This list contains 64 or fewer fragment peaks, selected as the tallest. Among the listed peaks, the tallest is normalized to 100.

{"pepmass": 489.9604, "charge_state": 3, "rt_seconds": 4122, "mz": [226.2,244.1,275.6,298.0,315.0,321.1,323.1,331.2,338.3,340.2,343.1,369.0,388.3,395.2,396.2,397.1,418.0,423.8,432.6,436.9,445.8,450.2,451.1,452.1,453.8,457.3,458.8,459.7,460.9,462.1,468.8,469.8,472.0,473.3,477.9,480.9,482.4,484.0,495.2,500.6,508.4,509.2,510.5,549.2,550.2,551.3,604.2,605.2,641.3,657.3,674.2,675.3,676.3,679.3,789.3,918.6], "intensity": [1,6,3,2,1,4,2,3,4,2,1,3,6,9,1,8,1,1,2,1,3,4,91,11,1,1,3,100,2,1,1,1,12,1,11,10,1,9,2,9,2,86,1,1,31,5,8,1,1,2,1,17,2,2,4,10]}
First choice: [TMTpro]-GELANEVK[TMTpro] 80%; alternatively none of these 20%
Observed mass: 1466.859 Da
Identified fragments: 275.6 y2^2+ | 338.3 b4^2+ | 340.2 y3^2+ | 388.3 y4-H2O^2+ | 395.2 b5^2+ | 397.1 y4^2+ | 451.1 y1 | 452.1 y1 isotope | 459.7 b6^2+ | 480.9 y6-NH3^2+ | 484.0 p-H2O^3+ | 500.6 b7-H2O^2+ or b7-NH3^2+ | 509.2 b7^2+ | 550.2 y2 | 551.3 y2 isotope | 604.2 b3 | 605.2 b3 isotope | 675.3 b4 | 676.3 b4 isotope | 789.3 b5 | 918.6 b6

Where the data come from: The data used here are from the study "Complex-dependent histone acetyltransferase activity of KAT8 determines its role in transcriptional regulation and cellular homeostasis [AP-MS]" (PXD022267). This one is from Homo sapiens. The protease here was trypsin. Note that the data were acquired on Orbitrap Fusion Lumos with CID fragmentation. Expect fragment mass errors of up to 0.5 m/z.